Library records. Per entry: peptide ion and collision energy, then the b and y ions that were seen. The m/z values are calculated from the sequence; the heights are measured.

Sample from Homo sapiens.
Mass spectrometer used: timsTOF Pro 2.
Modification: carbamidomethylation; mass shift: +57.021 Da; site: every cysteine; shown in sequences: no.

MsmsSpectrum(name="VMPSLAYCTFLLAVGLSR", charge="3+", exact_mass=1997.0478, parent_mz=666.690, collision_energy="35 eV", peaks={262.151: (209, "y2"), 375.235: (377, "y3"), 432.257: (313, "y4"), 531.325: (455, "y5"), 599.322: (265, "b6"), 602.362: (626, "y6"), 715.446: (999, "y7"), 762.385: (272, "b7"), 828.530: (377, "y8"), 922.416: (34, "b8"), 975.599: (101, "y9"), 1023.464: (201, "b9"), 1076.646: (168, "y10"), 1170.532: (37, "b10"), 1283.616: (37, "b11")})

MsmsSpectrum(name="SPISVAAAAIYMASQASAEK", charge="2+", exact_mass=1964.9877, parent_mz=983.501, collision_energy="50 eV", peaks={298.176: (597, "b3"), 347.193: (999, "y3"), 385.208: (709, "b4"), 434.225: (620, "y4"), 484.277: (396, "b5"), 555.314: (473, "b6"), 626.351: (698, "b7"), 633.320: (319, "y6"), 697.388: (313, "b8"), 720.352: (402, "y7"), 768.425: (561, "b9"), 791.389: (502, "y8"), 881.509: (508, "b10"), 922.430: (485, "y9"), 1044.572: (538, "b11"), 1085.493: (680, "y10"), 1198.577: (508, "y11"), 1269.614: (449, "y12"), 1340.651: (372, "y13"), 1411.689: (207, "y14"), 1482.726: (360, "y15")})

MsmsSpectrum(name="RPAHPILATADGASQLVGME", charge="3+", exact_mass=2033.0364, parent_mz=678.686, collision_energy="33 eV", peaks={435.191: (494, "y4"), 600.828: (404, "b12^2"), 636.346: (544, "b13^2"), 679.862: (544, "b14^2"), 743.892: (999, "b15^2"), 800.434: (595, "b16^2"), 849.968: (690, "b17^2"), 878.479: (331, "b18^2"), 891.424: (511, "y9"), 1143.627: (348, "b11")})